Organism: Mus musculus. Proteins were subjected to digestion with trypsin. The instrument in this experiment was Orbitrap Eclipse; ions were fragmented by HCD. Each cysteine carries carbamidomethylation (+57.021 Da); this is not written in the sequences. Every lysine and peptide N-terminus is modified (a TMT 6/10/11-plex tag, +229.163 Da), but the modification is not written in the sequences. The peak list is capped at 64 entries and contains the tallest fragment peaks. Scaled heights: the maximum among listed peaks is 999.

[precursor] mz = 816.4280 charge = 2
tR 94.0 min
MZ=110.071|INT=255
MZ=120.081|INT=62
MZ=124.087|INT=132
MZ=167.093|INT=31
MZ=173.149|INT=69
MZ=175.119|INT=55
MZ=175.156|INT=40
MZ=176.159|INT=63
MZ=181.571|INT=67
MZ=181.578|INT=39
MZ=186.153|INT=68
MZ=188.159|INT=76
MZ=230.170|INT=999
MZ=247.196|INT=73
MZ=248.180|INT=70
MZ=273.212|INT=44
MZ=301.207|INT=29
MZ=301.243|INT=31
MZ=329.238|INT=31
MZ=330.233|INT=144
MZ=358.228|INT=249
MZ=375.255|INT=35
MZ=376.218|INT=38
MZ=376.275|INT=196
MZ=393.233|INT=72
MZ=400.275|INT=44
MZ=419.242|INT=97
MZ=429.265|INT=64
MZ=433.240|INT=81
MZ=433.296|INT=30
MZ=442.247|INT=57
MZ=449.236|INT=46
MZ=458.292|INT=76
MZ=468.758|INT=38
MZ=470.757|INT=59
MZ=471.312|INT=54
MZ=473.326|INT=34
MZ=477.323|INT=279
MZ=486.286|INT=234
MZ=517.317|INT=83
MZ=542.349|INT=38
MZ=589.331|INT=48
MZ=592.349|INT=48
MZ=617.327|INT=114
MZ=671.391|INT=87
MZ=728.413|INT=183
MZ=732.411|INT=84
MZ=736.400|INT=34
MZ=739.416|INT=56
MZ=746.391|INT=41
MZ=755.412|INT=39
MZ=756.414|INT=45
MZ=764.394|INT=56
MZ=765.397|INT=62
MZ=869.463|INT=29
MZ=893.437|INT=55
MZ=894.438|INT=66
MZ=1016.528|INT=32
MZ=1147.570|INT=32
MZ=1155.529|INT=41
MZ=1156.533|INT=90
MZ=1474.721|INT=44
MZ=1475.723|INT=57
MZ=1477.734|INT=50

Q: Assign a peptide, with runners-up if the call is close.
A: QQMFEFDTK
Assignment confidence: confident, 99%
Other contenders: n/a

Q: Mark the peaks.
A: Imm-F 120.08, intact tag 230.17, a1 330.23, b1 358.23, y1 376.28, a2 458.29, y2 477.32, b2 486.29, a3 589.33, y3 592.35, b3 617.33, a4 736.40, y4 739.42, b4-H2O 746.39, b4 764.39, b5 893.44, b7 1155.53

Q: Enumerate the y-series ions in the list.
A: y1, y2, y3 and y4.

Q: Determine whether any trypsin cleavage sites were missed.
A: It has none.